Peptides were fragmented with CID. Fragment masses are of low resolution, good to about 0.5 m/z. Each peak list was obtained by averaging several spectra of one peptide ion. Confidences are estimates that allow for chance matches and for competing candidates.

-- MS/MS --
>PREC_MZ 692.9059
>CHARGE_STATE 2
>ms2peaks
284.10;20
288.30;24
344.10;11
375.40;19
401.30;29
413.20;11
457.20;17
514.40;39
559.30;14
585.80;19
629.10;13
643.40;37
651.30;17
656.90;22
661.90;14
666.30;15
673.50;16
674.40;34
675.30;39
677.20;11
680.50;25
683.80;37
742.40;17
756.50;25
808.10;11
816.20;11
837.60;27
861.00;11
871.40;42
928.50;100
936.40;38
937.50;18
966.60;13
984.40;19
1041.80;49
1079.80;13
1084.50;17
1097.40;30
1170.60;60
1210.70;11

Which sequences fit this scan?
TLELGDIELLLR
How sure: 0.99

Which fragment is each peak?
y(8) at 928.50 | y(10) at 1170.60 | y(9) at 1041.80 | y(7) or b(8) at 871.40 | y(4) or b(5) at 514.40 | parent-H2O²⁺ at 683.80 | y(5) at 643.40 | b(10) at 1097.40 | y(3) at 401.30 | y(6) at 756.50 | y(2) at 288.30 | b(9) at 984.40 | y(10)²⁺ at 585.80 | b(4) at 457.20 | b(7) at 742.40 | b(6) at 629.10 | b(9)-H2O at 966.60 | b(3) at 344.10 | b(11) at 1210.70

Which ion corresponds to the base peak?
m/z: 928.50 | Ion: y(8) | Description: the last 8 residues (GDIELLLR), charge 1+

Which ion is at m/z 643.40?
Identity of m/z 643.40: y(5) - the last 5 residues (ELLLR), charge 1+.